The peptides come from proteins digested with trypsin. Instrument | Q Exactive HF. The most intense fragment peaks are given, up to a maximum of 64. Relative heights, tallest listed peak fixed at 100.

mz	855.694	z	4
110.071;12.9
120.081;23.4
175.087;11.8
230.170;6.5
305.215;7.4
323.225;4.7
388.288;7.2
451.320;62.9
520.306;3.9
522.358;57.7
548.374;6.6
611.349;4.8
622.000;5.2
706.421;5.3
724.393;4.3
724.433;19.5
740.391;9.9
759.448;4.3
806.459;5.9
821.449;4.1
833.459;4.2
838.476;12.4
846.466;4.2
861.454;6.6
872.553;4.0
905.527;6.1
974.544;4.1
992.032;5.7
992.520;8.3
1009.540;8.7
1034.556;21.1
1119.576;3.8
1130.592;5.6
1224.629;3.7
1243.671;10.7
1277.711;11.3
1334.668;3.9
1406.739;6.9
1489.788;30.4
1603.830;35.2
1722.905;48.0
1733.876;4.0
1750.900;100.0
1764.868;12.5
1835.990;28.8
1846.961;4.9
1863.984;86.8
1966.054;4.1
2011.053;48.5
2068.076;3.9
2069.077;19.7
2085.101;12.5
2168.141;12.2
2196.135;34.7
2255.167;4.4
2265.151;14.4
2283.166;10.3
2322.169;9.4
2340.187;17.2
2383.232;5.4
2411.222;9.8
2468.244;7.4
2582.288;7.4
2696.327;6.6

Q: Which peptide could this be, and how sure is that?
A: (+304.21)-SGAFGHLFRPDNFIFGQSGAGNNW(+15.99)AK(+304.21) 90%

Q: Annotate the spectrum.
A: H immonium at 110.071, F immonium at 120.081, intact tag at 305.215, y1 at 451.320, b3 at 520.306, y2 at 522.358, b14^3+ at 622.000, y3-H2O at 706.421, b5 at 724.393, y3 at 724.433, y4-NH3 at 821.449, a6 at 833.459, y4 at 838.476, b6 at 861.454, b7 at 974.544, y6-NH3 at 992.520, y6 at 1009.540, y9 at 1224.629, b9 at 1277.711, y10-H2O at 1334.668, b11 at 1489.788, b12 at 1603.830, a13 at 1722.905, b13-NH3 at 1733.876, b13 at 1750.900, a14 at 1835.990, b14-NH3 at 1846.961, b14 at 1863.984, b15 at 2011.053, b16 at 2068.076, a17 at 2168.141, b17 at 2196.135, a18 at 2255.167, b18-H2O at 2265.151, b18 at 2283.166, b19-H2O at 2322.169, b19 at 2340.187, a20 at 2383.232, b20 at 2411.222, b21 at 2468.244, b22 at 2582.288, b23 at 2696.327

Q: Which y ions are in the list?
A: y1, y2, y3, y4, y6 and y9.

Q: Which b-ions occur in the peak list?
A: b3, b5, b6, b7, b9, b11, b12, b13, b14, b15, b16, b17, b18, b19, b20, b21, b22 and b23.

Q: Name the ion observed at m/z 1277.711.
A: The m/z 1277.711 peak is b9, meaning the first 9 residues (SGAFGHLFR), charge 1+.

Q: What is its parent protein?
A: Tubulin beta-3 chain (Tubb3, Q4QRB4), residues 78 to 103.